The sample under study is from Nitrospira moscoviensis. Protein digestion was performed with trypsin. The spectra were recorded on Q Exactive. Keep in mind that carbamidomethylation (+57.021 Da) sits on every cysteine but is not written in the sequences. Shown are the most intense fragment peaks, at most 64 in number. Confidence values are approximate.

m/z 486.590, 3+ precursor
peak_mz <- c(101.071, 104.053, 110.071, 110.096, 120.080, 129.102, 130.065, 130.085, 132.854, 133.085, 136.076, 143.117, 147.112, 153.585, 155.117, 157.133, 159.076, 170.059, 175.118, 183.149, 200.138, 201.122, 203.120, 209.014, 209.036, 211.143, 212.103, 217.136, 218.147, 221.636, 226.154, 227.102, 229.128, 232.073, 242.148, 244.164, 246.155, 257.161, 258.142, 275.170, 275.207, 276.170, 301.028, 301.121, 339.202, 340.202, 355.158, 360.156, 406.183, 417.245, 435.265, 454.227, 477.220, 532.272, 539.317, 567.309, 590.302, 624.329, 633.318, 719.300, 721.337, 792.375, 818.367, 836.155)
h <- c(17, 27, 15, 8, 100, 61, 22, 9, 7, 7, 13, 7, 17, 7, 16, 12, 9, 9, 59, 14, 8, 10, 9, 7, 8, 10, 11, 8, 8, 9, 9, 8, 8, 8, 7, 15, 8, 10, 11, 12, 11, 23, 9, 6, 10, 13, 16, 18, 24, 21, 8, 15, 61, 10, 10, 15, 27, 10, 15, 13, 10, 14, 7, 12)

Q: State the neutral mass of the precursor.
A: (m/z − 1.00728) × 3 = 1456.748 Da.

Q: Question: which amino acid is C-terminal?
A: Arginine (R).

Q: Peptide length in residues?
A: Length: 13 residues.

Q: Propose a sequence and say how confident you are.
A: IPEQVVAMLACAR [99%]

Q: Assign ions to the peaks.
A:
101.071 Imm-Q
104.053 Imm-M
175.118 y1
183.149 a2
211.143 b2
229.128 y2-NH3
246.155 y2
355.158 PEQ internal
406.183 y3
454.227 PEQV internal
477.220 y4
539.317 a5
567.309 b5
590.302 y5
624.329 PEQVVA internal
721.337 y6
792.375 y7

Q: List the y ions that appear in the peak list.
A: y1, y2, y3, y4, y5, y6 and y7.

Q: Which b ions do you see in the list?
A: b2 and b5.

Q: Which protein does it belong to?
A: Acetate--CoA ligase (acsA, A0A0K2GF43), residues 144 to 156.